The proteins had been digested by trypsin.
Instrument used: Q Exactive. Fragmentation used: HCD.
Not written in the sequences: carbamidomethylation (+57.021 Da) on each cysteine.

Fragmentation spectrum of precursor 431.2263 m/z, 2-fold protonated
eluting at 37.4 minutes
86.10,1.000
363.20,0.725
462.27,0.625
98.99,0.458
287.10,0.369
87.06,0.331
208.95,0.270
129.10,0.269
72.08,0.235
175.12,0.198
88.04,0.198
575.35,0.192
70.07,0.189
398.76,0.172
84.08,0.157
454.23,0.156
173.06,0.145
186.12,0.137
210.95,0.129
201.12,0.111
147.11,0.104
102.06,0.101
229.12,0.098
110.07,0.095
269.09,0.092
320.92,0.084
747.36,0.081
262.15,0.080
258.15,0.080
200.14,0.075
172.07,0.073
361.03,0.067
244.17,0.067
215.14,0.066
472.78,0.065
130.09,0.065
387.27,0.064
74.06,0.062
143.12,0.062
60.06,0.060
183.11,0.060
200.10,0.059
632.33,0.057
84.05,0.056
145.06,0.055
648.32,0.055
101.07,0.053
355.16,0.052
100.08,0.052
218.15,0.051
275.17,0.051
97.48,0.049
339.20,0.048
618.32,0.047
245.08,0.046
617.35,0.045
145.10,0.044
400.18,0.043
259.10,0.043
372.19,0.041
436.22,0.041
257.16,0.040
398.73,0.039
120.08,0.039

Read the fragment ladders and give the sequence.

Precursor at m/z 431.2263 and 2+, hence neutral mass 860.438 Da.

In the y series, reading runs from the C-terminus and begins at water plus a proton (19.018):
y1 175.12: +156.10 = R
y2 262.15: +87.03 = S
y3 363.20: +101.05 = T
y4 462.27: +99.07 = V
y5 575.35: +113.08 = L/I
Between the last y ion and the whole peptide (MH+): 286.10 = unidentified residues

b ladder (N-terminus first), start = proton (1.007):
b2 173.06: +172.05 = tentatively D + G, order unknown
b3 287.10: +114.04 = N
b4 400.18: +113.08 = L/I

These singly charged ions give only part of the sequence: [172.05]NLVTSR. Each L may be isoleucine.

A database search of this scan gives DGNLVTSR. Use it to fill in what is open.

Gap 172.05 -> DG (172.048)
Whole peptide: calculated 860.435 Da, measured 860.438.

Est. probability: 0.99
Fragment annotation: {"72.08": "imm(V)", "74.06": "imm(T)", "86.10": "imm(L/I)", "87.06": "imm(N)", "88.04": "a1", "145.06": "a2", "172.07": "int. GN", "173.06": "b2", "175.12": "y1", "183.11": "int. VT-H2O", "201.12": "int. VT", "259.10": "a3", "262.15": "y2", "269.09": "b3-H2O", "287.10": "b3", "363.20": "y3", "372.19": "a4", "400.18": "b4", "462.27": "y4", "575.35": "y5"}